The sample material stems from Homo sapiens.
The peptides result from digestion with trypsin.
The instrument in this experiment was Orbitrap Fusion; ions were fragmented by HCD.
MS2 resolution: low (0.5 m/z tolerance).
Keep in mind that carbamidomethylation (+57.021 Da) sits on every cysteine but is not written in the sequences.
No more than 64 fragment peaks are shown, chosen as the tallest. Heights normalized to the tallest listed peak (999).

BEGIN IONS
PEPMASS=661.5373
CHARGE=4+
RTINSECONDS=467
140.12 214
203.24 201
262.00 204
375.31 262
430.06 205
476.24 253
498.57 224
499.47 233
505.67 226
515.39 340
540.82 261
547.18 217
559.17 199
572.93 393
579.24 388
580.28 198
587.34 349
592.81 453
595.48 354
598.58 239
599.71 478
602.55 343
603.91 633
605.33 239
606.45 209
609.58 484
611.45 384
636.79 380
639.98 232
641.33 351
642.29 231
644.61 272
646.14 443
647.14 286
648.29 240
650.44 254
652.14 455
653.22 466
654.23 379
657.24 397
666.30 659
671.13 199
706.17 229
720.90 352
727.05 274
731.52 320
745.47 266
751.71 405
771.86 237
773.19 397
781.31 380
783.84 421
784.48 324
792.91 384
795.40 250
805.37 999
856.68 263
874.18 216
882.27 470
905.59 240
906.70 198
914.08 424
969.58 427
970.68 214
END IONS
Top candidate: ETPHSHQPQHQDHDSSESGM(ox)LSR (very high)
Calculated monoisotopic mass: 2642.1164 Da
Precursor mass error: +1.4 ppm
Matched intensity: 22%
Bond coverage: 10 of 22
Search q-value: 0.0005
Protein: Glutaminase liver isoform, mitochondrial (GLS2, Q9UI32)
Protein positions: 49-71
Species: Homo sapiens
Neutral mass: 2642.120 Da
Assignments: y(2) 262.00; y(3) 375.31; b(14) 3+ 559.17; y(5) 579.24; y(5) isotope 580.28; y(11) 2+ 611.45; prec-H2O 4+ 657.24; y(6) 666.30; y(19) 3+ 727.05; y(7) 795.40; y(8) 882.27; y(16) 2+ 914.08; y(9) 969.58; y(9) isotope 970.68